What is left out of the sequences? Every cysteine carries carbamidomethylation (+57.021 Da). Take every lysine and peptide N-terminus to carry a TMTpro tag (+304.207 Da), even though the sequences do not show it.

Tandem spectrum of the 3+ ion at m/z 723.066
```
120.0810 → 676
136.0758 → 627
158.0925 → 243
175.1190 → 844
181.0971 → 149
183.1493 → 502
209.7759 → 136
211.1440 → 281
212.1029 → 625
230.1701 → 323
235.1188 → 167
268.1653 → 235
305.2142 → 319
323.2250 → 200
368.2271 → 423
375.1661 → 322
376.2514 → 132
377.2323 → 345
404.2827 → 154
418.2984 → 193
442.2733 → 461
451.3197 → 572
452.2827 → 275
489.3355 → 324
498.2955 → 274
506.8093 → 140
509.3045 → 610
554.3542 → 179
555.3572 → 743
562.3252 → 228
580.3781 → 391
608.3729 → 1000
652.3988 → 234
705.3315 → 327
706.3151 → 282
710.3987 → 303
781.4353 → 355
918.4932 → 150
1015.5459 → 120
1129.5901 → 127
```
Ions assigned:
175.1190  y1 +R
710.3987  y6
781.4353  y7 +A
918.4932  y8 +H
1015.5459  y9 +P
1129.5901  y11 +GG
452.2827  b1 +F
509.3045  b2 +G
608.3729  b3 +V
158.0925  y1-17
580.3781  a3
183.1493  PL-28 internal
211.1440  PL internal
212.1029  GGP internal
235.1188  PH internal
268.1653  PLG internal
375.1661  YGGP internal
120.0810  immonium F
136.0758  immonium Y
305.2142  tag ion
Leading candidate: FGVPLGYGGPHAAFFAVR
Certainty: 99%
Theoretical neutral mass: 2166.1699 Da; Cleavages seen: 9 of 17; Order not shown by the fragments: P4-Y7, A13-V17

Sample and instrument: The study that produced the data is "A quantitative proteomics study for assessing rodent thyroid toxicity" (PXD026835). The sample was prepared from Rattus norvegicus. Tissue lysed in RIPA buffer with inhibitors; SP3 digestion with trypsin; TMTpro 16-plex labelling; two fractions; nano-LC (UltiMate 3000, NanoMate ESI) on Q Exactive HF, top-15 data-dependent acquisition. Conditions of this sample: strain: Wistar (RjHan:WI), male; material: liver; fraction: 1. Proteins were subjected to digestion with trypsin. Setup: Q Exactive HF, HCD.